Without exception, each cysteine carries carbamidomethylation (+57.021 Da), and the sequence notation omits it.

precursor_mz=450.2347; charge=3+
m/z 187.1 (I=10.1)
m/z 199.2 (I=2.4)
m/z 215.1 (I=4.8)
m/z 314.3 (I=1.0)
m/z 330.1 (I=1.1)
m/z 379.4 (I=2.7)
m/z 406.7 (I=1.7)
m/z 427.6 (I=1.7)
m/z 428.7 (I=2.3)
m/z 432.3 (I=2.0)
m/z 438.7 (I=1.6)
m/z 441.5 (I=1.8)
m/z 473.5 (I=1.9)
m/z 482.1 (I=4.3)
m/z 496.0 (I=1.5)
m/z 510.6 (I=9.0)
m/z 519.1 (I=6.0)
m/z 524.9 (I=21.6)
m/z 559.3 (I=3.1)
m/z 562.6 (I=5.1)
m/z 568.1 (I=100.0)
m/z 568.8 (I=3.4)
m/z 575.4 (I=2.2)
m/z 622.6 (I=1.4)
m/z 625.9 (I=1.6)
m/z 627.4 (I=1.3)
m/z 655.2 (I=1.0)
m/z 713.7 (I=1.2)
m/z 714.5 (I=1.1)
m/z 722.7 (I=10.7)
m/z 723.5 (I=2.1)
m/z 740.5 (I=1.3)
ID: DVDYVFHAAALK
Match probability: 90%
Modified residues: none; Formula: C63H93N15O18; Monoisotopic mass: 1347.6823 Da; Backbone bonds with an ion: 4 of 11; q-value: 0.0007; Protein match: UDP-glucose 4-epimerase (capE, A0A0H3K6B9); Residues: 73-84; Order not shown by the fragments: D1-V2, F6-K12
Peak labels: 187.1 is a2, 215.1 is b2, 379.4 is y7^2, 428.7 is y8^2, 510.6 is y9^2, 568.1 is y10^2

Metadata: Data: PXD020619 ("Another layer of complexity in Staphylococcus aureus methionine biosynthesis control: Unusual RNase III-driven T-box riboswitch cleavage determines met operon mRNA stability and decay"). Species of origin: Staphylococcus aureus subsp. aureus str. Newman. Experimental condition: strain: Newman; material: cells; medium: chemically defined medium without methionine; treatment: methionine addition after methionine deprivation; dose: 10 mM methionine. The digest was prepared with trypsin. Expect fragment mass errors of up to 0.5 m/z.